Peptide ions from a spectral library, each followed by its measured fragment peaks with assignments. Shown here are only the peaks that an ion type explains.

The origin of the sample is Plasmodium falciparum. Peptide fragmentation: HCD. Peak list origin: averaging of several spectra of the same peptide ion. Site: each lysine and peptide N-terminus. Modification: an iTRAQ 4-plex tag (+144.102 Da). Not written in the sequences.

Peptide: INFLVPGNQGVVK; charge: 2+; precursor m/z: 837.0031
942.550 100 y8, 519.305 94 b3, 632.390 75 b4, 291.215 51 y1, 491.310 47 a3
390.284 35 y2, 372.237 28 b2, 145.108 28 cleaved tag, 731.458 26 b5, 604.395 20 a4
546.374 16 y4, 1041.619 15 y9, 553.273 14 PGNQGV internal, 258.193 13 b1, 674.433 10 y5
269.125 9 PGN internal, 925.526 8 y8-NH3, 657.407 8 y5-NH3, 397.183 8 PGNQ internal, 230.198 7 a1
375.205 7 NFL internal, 489.353 7 y3, 845.499 7 y7, 788.477 5 y6, 454.204 5 PGNQG internal
771.449 4 y6-NH3, 1154.706 4 y10, 155.081 3 PG internal, 703.464 3 a5, 262.119 3 NF internal
197.128 3 VP internal
Probability correct: 99%

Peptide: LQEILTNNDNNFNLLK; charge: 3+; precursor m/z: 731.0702
515.295 100 b3, 291.215 99 y1, 628.380 75 b4, 404.299 65 y2, 741.464 30 b5
631.427 29 y4, 517.384 24 y3, 145.108 17 cleaved tag, 386.252 16 b2, 778.496 13 y5
262.118 12 NF internal, 600.385 11 a4, 487.300 10 a3, 258.193 10 b1, 824.502 10 b6-H2O
229.093 9 NN internal, 200.139 8 NL-CO internal, 228.134 7 NL internal, 230.077 7 ND internal, 216.098 7 TN internal
614.401 6 y4-NH3, 371.192 6 QEI internal, 344.120 5 NND internal, 892.539 5 y6, 258.108 5 QE internal
842.513 5 b6, 230.198 5 a1, 234.123 5 NF-CO internal, 376.161 4 NNF internal, 1006.581 4 y7
215.139 4 LT internal, 375.202 3 FNL internal, 197.128 3 LT-H2O internal, 198.087 3 TN-H2O internal, 202.081 3 ND-CO internal
Probability correct: 99%